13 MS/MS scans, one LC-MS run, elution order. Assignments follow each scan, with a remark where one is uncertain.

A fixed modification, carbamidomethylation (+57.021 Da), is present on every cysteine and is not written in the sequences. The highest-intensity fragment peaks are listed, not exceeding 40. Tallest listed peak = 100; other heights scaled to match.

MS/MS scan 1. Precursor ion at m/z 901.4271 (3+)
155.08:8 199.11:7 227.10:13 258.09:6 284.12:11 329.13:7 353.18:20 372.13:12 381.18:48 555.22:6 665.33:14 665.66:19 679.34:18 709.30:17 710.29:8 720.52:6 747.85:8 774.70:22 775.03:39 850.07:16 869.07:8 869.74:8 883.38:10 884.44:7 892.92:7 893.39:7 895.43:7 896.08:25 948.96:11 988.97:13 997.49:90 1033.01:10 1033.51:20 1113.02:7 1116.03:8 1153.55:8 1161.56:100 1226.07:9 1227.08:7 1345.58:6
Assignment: PGPEPCAPPAYAHPAPASLRECGSGR
Confidence in the match: 90%
Modifications: only the fixed ones; Neutral mass: 2701.259 Da
Annotated peaks:
679.34 → y13++
747.85 → y14++
948.96 → y18++
997.49 → y19++
1033.01 → y20++
1113.02 → y21++
1161.56 → y22++
1226.07 → y23++
850.07 → y24+++
155.08 → b2
381.18 → b4
709.30 → b7
1345.58 → b13
988.97 → y19-NH3++
353.18 → a4
895.43 → precursor-H2O+++
199.11 → int(PE-CO)
227.10 → int(PE)
258.09 → int(PC)
284.12 → int(GPE)
329.13 → int(PCA)
555.22 → int(PEPCA)
1033.51 → y20++ 13C

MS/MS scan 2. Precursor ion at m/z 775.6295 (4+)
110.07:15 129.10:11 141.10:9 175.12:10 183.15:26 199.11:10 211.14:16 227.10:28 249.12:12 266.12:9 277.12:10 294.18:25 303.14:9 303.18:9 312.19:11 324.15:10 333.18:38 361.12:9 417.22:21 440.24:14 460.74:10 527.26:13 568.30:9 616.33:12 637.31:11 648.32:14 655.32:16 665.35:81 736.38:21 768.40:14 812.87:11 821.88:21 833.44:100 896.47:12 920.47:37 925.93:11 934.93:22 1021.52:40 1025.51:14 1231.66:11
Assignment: EFLHQLQEKCAEEPEPLTSPAPQHQR
Confidence in the match: 99%
Modifications: only the fixed ones; Neutral mass: 3098.489 Da
Annotated peaks:
175.12 → y1
303.18 → y2
440.24 → y3
568.30 → y4
665.35 → y5
333.18 → y5++
736.38 → y6
833.44 → y7
417.22 → y7++
920.47 → y8
460.74 → y8++
1021.52 → y9
1231.66 → y11
616.33 → y11++
277.12 → b2
527.26 → b4
655.32 → b5
768.40 → b6
896.47 → b7
1025.51 → b8
821.88 → b13++
934.93 → b15++
648.32 → y5-NH3
637.31 → b5-H2O
812.87 → b13-H2O++
925.93 → b15-H2O++
249.12 → a2
183.15 → int(PL-CO)
199.11 → int(EP-CO)
211.14 → int(PL)
227.10 → int(EP)
266.12 → int(HQ)
294.18 → int(PLT-H2O)
312.19 → int(PLT)
324.15 → int(PEP)
361.12 → int(CAE)
110.07 → imm(H)

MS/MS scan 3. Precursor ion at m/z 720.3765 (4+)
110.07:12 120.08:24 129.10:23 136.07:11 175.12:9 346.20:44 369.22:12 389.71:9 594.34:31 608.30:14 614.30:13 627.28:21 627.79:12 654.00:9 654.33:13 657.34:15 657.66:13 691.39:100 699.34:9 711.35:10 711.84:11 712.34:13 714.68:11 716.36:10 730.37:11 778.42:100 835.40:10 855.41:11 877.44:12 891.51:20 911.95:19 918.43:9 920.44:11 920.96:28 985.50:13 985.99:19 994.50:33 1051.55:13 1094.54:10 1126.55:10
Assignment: SRTSQTQEAHKPTSTLSFISPPQPPR
Confidence in the match: 90%
Modifications: none; Neutral mass: 2877.477 Da
Annotated peaks:
175.12 → y1
369.22 → y3
594.34 → y5
691.39 → y6
346.20 → y6++
778.42 → y7
389.71 → y7++
891.51 → y8
918.43 → b8
877.44 → b16++
920.96 → b17++
614.30 → b17+++
994.50 → b18++
1094.54 → b20++
911.95 → b17-H2O++
985.50 → b18-H2O++
985.99 → b18-NH3++
110.07 → imm(H)
120.08 → imm(F)

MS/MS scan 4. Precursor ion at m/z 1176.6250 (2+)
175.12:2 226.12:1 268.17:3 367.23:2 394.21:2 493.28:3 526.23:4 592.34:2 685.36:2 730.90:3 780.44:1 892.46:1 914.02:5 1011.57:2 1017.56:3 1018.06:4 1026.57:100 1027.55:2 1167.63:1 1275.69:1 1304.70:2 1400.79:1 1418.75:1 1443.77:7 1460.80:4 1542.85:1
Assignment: GAGDPGAPAVVPAPVSAPRPASSPAR
Confidence in the match: 60%
Alternatives: other, probability 40%
Neutral mass: 2351.235 Da
Annotated peaks:
175.12 → y1
685.36 → y7
1460.80 → y15
730.90 → y15++
780.44 → y16++
914.02 → y19++
1026.57 → y22++
526.23 → b7
892.46 → b11
1275.69 → y13-NH3
1443.77 → y15-NH3
1017.56 → y22-H2O++
1018.06 → y22-NH3++
226.12 → int(PGA)
268.17 → int(PAV)
367.23 → int(PAVV)
394.21 → int(PGAPA)
493.28 → int(PGAPAV)

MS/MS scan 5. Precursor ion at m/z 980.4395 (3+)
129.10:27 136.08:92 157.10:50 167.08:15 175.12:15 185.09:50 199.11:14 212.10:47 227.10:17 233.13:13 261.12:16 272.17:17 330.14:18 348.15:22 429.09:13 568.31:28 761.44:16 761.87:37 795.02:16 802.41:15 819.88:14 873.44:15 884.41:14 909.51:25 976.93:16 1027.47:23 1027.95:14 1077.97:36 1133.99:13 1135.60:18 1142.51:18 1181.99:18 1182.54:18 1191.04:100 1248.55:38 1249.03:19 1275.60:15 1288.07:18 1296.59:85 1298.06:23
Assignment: SPYPNPETTGEEDEEEPEMPVGPRPR
Confidence in the match: 90%
Modifications: none; Neutral mass: 2938.297 Da
Annotated peaks:
175.12 → y1
272.17 → y2
909.51 → y8
1135.60 → y10
568.31 → y10++
761.87 → y13++
976.93 → y17++
1027.47 → y18++
1077.97 → y19++
1142.51 → y20++
1191.04 → y21++
1296.59 → y23++
185.09 → b2
348.15 → b3
761.44 → y7-NH3
1133.99 → y20-NH3++
1288.07 → y23-NH3++
167.08 → b2-H2O
330.14 → b3-H2O
157.10 → a2
199.11 → int(PE-CO)
212.10 → int(PN)
227.10 → int(PE)
233.13 → int(PY-CO)
261.12 → int(PY)
136.08 → imm(Y)

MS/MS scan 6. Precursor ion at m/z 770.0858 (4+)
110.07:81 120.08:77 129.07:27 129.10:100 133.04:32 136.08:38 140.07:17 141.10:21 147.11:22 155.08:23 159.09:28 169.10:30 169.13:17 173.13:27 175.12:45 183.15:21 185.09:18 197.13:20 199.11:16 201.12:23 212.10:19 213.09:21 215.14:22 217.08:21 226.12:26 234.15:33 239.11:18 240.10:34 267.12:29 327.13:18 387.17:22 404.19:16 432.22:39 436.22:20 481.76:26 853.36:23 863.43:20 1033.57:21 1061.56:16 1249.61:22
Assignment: QQFCQESLSSEFCSGHGKCLSEAWSK
Confidence in the match: 60%
Alternatives: other, probability 40%
Neutral mass: 3076.314 Da
Annotated peaks:
147.11 → y1
234.15 → y2
404.19 → b3
129.10 → y1-H2O
239.11 → b2-H2O
240.10 → b2-NH3
387.17 → b3-NH3
110.07 → imm(H)
120.08 → imm(F)
133.04 → imm(C(cam))
159.09 → imm(W)

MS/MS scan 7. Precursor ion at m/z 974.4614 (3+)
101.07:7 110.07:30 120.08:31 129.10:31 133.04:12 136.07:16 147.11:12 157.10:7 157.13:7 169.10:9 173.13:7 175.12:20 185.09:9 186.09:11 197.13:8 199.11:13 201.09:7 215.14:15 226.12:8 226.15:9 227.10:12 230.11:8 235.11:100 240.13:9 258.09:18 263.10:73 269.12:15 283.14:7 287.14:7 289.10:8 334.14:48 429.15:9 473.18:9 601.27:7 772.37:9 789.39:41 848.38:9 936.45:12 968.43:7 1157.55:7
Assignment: DFALTQGSMITPSCQKGYFPCGNLTK
Confidence in the match: 60%
Alternatives: other, probability 40%
Neutral mass: 2920.362 Da
Annotated peaks:
147.11 → y1
789.39 → y7
263.10 → b2
334.14 → b3
129.10 → y1-H2O
772.37 → y7-NH3
235.11 → a2
157.10 → int(PS-CO)
185.09 → int(PS)
186.09 → int(QG)
197.13 → int(LT-H2O)
199.11 → int(TP)
215.14 → int(LT)
230.11 → int(TQ)
269.12 → int(TQG-H2O)
287.14 → int(TQG)
289.10 → int(CQ)
429.15 → int(PCGN)
473.18 → int(PSCQ)
101.07 → imm(Q)
120.08 → imm(F)
133.04 → imm(C(cam))
136.07 → imm(Y)

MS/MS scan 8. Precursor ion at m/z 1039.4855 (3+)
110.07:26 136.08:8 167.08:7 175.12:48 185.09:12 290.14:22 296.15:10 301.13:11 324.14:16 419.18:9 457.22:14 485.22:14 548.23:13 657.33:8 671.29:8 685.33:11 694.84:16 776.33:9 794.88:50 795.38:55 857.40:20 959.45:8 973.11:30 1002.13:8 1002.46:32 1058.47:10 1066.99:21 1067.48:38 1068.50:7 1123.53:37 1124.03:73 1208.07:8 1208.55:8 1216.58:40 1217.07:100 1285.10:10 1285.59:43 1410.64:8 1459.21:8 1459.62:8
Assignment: LSPSYHWLESNVDAEEREVVVEEEDR
Confidence in the match: 90%
Modifications: none; Neutral mass: 3115.435 Da
Annotated peaks:
175.12 → y1
290.14 → y2
419.18 → y3
548.23 → y4
776.33 → y6
694.84 → y11++
794.88 → y13++
1002.46 → y17++
1066.99 → y18++
1123.53 → y19++
1216.58 → y20++
685.33 → b6
1285.10 → b22++
857.40 → y7-H2O
1058.47 → y18-NH3++
1208.07 → y20-NH3++
657.33 → a6
167.08 → int(SP-H2O)
185.09 → int(SP)
296.15 → int(HW-CO)
301.13 → int(YH)
324.14 → int(HW)
485.22 → int(PSYH)
671.29 → int(PSYHW)
110.07 → imm(H)
136.08 → imm(Y)
795.38 → y13++ 13C
1067.48 → y18++ 13C
1124.03 → y19++ 13C

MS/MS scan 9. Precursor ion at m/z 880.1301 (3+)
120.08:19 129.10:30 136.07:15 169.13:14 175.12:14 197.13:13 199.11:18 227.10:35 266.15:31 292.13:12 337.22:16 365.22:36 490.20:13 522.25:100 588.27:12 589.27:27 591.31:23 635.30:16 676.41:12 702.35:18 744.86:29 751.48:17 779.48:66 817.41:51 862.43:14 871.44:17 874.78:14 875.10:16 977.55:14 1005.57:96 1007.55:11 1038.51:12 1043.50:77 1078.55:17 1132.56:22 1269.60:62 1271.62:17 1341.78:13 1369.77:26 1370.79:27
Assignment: RLELPAVPEPPAVPEPPEGLDSGSGK
Confidence in the match: 60%
Alternatives: other, probability 40%
Neutral mass: 2637.368 Da
Annotated peaks:
1043.50 → y11
522.25 → y11++
1269.60 → y13
635.30 → y13++
817.41 → y17++
779.48 → b7
1005.57 → b9
1369.77 → b13
129.10 → y1-H2O
702.35 → y8-H2O
751.48 → a7
1341.78 → a13
169.13 → int(VP-CO)
197.13 → int(VP)
199.11 → int(PE-CO)
227.10 → int(PE)
266.15 → int(PPA)
365.22 → int(PAVP)
591.31 → int(PAVPEP)
1370.79 → b13 13C

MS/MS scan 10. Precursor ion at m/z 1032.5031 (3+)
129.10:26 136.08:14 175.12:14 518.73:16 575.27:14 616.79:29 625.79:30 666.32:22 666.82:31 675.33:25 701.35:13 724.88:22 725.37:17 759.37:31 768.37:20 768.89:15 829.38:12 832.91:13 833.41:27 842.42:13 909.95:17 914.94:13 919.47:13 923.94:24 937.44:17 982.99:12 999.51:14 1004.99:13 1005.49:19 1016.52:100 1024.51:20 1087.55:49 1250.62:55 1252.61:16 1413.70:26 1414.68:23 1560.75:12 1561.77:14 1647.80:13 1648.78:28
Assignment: KAYSTCSTHLTVVSFYYAPFAYTYVR
Confidence in the match: 99%
Modifications: only the fixed ones; Neutral mass: 3094.487 Da
Annotated peaks:
175.12 → y1
701.35 → y5
919.47 → y7
1016.52 → y8
1087.55 → y9
1250.62 → y10
1413.70 → y11
1560.75 → y12
1647.80 → y13
518.73 → b9++
575.27 → b10++
625.79 → b11++
675.33 → b12++
724.88 → b13++
768.37 → b14++
1004.99 → b17++
999.51 → y8-NH3
616.79 → b11-H2O++
666.32 → b12-H2O++
666.82 → b12-NH3++
759.37 → b14-H2O++
832.91 → b15-H2O++
833.41 → b15-NH3++
914.94 → b16-NH3++
136.08 → imm(Y)
1005.49 → b17++ 13C

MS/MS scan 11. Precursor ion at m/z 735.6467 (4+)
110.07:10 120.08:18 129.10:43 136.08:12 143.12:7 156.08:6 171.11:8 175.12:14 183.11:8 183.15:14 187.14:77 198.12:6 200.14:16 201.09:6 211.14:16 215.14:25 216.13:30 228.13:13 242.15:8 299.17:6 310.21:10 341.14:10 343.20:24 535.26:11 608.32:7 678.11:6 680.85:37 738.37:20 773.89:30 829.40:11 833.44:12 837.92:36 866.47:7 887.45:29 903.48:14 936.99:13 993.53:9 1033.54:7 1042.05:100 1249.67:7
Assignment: TLQVAESKPLVVQADAVQRELESCLR
Confidence in the match: 99%
Modifications: only the fixed ones; Neutral mass: 2938.558 Da
Annotated peaks:
175.12 → y1
535.26 → y4
680.85 → y11++
738.37 → y12++
773.89 → y13++
837.92 → y14++
887.45 → y15++
936.99 → y16++
993.53 → y17++
1042.05 → y18++
833.44 → y22+++
866.47 → y23+++
215.14 → b2
343.20 → b3
829.40 → y14-NH3++
1033.54 → y18-NH3++
187.14 → a2
143.12 → int(VA-CO)
171.11 → int(VA)
183.15 → int(PL-CO)
198.12 → int(SK-H2O)
200.14 → int(QV-CO)
201.09 → int(AE)
211.14 → int(PL)
216.13 → int(SK)
228.13 → int(QV)
242.15 → int(LQ)
299.17 → int(QVA)
310.21 → int(PLV)

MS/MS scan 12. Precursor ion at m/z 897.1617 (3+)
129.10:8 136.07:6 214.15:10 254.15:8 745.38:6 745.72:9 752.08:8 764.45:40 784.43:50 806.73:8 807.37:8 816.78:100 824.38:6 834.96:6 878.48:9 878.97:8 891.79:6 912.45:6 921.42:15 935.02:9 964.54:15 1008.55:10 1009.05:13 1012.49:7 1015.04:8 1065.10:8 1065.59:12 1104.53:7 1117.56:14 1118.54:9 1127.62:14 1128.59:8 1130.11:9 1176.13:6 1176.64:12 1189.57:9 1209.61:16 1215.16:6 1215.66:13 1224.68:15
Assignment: QIPPPQTPSTDPQTLPLSFRSLLR
Confidence in the match: 90%
Modifications: none; Neutral mass: 2688.463 Da
Annotated peaks:
764.45 → y13++
964.54 → y17++
1015.04 → y18++
1127.62 → y20++
1176.13 → y21++
784.43 → y21+++
1224.68 → y22++
816.78 → y22+++
1215.66 → y22-H2O++
745.38 → b7-NH3
214.15 → a2

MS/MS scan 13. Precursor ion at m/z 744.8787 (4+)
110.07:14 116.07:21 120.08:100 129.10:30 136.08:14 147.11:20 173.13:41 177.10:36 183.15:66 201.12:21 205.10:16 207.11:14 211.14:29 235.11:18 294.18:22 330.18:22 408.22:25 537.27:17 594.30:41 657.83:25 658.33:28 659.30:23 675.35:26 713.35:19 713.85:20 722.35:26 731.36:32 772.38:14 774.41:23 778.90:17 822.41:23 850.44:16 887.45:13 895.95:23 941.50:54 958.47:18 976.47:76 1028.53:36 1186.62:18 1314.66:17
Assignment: GFINKDVSDPIFSLEGTQSPLHWNFK
Confidence in the match: 99%
Modifications: none; Neutral mass: 2975.486 Da
Annotated peaks:
147.11 → y1
294.18 → y2
408.22 → y3
594.30 → y4
731.36 → y5
941.50 → y7
1028.53 → y8
1314.66 → y11
657.83 → y11++
722.35 → y12++
778.90 → y13++
822.41 → y14++
895.95 → y15++
205.10 → b2
675.35 → b6
774.41 → b7
976.47 → b9
537.27 → b10++
1186.62 → b11
129.10 → y1-H2O
713.35 → y12-H2O++
713.85 → y12-NH3++
958.47 → b9-H2O
177.10 → a2
173.13 → int(SL-CO)
183.15 → int(PI-CO)
201.12 → int(SL)
207.11 → int(FS-CO)
211.14 → int(PI)
235.11 → int(FS)
110.07 → imm(H)
120.08 → imm(F)
658.33 → y11++ 13C

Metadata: Conditions of this sample: run type: standard. Precursor fragmentation: HCD. The peptides are synthetic standards.